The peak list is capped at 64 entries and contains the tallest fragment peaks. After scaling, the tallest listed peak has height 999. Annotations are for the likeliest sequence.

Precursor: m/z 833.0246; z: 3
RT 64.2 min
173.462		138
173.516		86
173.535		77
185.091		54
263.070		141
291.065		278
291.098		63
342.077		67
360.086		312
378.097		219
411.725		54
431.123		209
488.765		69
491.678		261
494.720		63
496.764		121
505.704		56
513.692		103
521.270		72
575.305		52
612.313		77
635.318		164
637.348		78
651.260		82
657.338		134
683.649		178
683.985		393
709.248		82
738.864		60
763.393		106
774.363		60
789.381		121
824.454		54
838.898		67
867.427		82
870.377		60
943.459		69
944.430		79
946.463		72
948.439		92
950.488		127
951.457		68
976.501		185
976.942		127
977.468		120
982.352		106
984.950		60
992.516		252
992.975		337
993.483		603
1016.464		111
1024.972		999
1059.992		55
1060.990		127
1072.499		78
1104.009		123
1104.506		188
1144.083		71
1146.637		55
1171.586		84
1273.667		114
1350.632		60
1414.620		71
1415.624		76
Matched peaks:
ion	m/z
y4	521.27
y5 +N	635.32
y12^2	789.38
y14^2 +GV	867.43
y17^2 +PGC[Carboxymethyl]	1024.97
y19^2 +SA	1104.01
b2 +C[Carboxymethyl]E	291.07
b3 +S	378.10
y8-CH4SO	946.46
y17-CH4SO^2	992.98
y17-NH3^2	1016.46
b3-H2O	360.09
b4-H2O	431.12
a2	263.07
y17-CH4SO^2 M+1	993.48
y19^2 M+1	1104.51
Sequence: C[Carboxymethyl]ESAPGC[Carboxymethyl]GVWQRPM[Oxidation]IDNPNYK
Confidence in the match: fairly high, 90%
Backbone bonds with an ion: 7 of 20; Observed mass: 2496.052 Da; Stretches of unproven order: C1-E2, P5-C7, G8-V9, W10-D16, P18-K21

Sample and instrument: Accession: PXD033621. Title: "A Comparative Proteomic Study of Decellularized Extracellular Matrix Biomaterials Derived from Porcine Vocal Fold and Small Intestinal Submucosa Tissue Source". Taxonomy: Sus scrofa. Sample conditions: material: vocal fold; treatment: decellularized. enzyme=trypsin. Mass spectrometer: Orbitrap Fusion.